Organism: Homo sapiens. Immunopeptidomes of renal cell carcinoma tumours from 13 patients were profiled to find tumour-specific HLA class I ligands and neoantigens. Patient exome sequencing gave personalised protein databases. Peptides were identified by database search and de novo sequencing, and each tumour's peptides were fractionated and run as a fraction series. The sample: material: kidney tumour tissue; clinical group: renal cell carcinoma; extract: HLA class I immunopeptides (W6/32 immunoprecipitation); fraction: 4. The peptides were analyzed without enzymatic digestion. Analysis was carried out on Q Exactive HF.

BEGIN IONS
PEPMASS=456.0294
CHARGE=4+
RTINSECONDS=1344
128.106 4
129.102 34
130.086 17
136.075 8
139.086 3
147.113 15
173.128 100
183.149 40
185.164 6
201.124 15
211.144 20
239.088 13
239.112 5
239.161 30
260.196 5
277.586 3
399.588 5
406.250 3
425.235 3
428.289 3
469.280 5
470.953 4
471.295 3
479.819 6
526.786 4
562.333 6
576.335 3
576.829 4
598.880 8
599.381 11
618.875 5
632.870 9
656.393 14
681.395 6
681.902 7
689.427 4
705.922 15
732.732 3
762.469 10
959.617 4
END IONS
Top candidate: SLPLVDTHSKRTLLIK - 0.99
Modified residues: none
Monoisotopic mass: 1820.0884 Da
Intensity explained: 70%
Bond coverage: 8 of 15
Source protein: Vimentin (VIM, P08670)
Species: Homo sapiens
Neutral mass: 1820.088 Da
Order not shown by the fragments: S1-L2, T7-H8, S9-L14
Marked peaks: y1 (147.113) | y2 (260.196) | y8 2+ (479.819) | y10 2+ (598.880) | y10 3+ (399.588) | y11 2+ (656.393) | y12 2+ (705.922) | y12 3+ (470.953) | y13 2+ (762.469) | b2 (201.124) | y1-H2O (129.102) | y1-NH3 (130.086) | a2 (173.128) | LP-CO internal (183.149) | LP internal (211.144) | TH internal (239.112) | y10 2+ iso1 (599.381)